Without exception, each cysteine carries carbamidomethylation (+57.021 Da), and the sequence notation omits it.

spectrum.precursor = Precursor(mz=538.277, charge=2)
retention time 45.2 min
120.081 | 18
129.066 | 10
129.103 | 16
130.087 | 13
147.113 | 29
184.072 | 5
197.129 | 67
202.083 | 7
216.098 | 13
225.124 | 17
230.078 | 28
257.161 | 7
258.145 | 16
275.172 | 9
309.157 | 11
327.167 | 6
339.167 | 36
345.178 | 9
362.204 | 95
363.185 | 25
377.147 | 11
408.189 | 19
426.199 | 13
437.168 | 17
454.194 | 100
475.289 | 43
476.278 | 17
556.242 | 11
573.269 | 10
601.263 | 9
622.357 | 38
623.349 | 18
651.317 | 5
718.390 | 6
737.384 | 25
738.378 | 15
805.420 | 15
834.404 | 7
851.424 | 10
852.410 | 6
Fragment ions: y1 +K at 147.113; y2 +Q at 275.172; y3 +S at 362.204; y4 +I at 475.289; y5 +F at 622.357; y6 +D at 737.384; y7 +N at 851.424; b2 +[-17.0265]-QI at 225.124; b3 +N at 339.167; b4 +D at 454.194; b5 +F at 601.263; y1-H2O at 129.103; y1-NH3 at 130.087; y2-H2O at 257.161; y2-NH3 at 258.145; y3-NH3 at 345.178; y7-NH3 at 834.404; b4-NH3 at 437.168; a2 at 197.129; a4 at 426.199; a5 at 573.269; internal-ND-CO at 202.083; internal-SQ at 216.098; internal-ND at 230.078; internal-NDF at 377.147; imm F at 120.081
Likeliest peptide: [-17.0265]-QINDFISQK - very strong
Modifications: cyclisation to pyroglutamate on the N-terminus | Calculated monoisotopic mass: 1074.5346 Da | Protein: Serpin A12 (SERPINA12, Q8IW75) | Precursor neutral mass: 1074.539 Da | Order not shown by the fragments: Q1-I2

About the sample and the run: Species sampled: Homo sapiens. Enzyme used for proteolysis: trypsin. Frag. method: HCD.